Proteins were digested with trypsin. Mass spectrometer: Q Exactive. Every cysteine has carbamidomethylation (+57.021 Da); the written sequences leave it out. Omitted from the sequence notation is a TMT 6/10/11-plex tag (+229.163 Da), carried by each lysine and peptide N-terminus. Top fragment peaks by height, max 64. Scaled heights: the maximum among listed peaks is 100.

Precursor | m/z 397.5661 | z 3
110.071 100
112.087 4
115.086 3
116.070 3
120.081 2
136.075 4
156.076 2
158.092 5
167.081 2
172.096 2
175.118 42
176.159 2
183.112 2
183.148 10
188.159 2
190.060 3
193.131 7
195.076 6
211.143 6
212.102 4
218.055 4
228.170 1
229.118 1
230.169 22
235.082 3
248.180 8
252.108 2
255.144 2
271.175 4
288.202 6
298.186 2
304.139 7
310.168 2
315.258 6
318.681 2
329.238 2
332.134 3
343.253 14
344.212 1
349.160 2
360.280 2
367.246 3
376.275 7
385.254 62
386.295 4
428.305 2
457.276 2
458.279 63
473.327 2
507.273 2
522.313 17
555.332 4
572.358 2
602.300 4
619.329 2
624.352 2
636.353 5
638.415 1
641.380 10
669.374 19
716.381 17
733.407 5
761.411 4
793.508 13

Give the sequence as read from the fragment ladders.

Neutral mass 1189.676 Da (precursor m/z 397.5661, 3+).

y ladder as read from the C-terminus, with water plus a proton (19.018) as the base:
y1 175.118: +156.100 = R
y2 288.202: +113.084 = L/I
y3 385.254: +97.052 = P
y4 522.313: +137.059 = H
y5 636.353: +114.040 = N
y6 733.407: +97.054 = P
Last y ion to whole peptide (MH+): 457.28 = maybe D + L/I, or E + V, after taking off the terminal +229.16; order not shown

b-ion ladder, read starting at the N-terminus, from a single proton (1.007):
b1 343.253: +342.246 = L/I with the terminal +229.16
b2 458.279: +115.026 = D
b3 555.332: +97.053 = P
b4 669.374: +114.042 = N

The assignment is LDPNHPIR, and calculation gives its mass as 1189.677 Da. The ladders do not distinguish L from I.

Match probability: 0.99
Assignments:
m/z 110.07: Imm-H
m/z 112.09: Imm-R-NH3
m/z 158.09: y1-NH3
m/z 175.12: y1
m/z 183.15: internal PI-CO
m/z 193.13: y3++
m/z 211.14: internal PI
m/z 212.10: internal PN
m/z 230.17: intact tag
m/z 252.11: internal NH
m/z 271.18: y2-NH3
m/z 288.20: y2
m/z 310.17: y5-NH3++
m/z 315.26: a1
m/z 318.68: y5++
m/z 343.25: b1
m/z 349.16: internal PNH
m/z 367.25: y3-H2O
m/z 385.25: y3
m/z 458.28: b2
m/z 522.31: y4
m/z 555.33: b3
m/z 619.33: y5-NH3
m/z 636.35: y5
m/z 641.38: a4
m/z 669.37: b4
m/z 716.38: y6-NH3
m/z 733.41: y6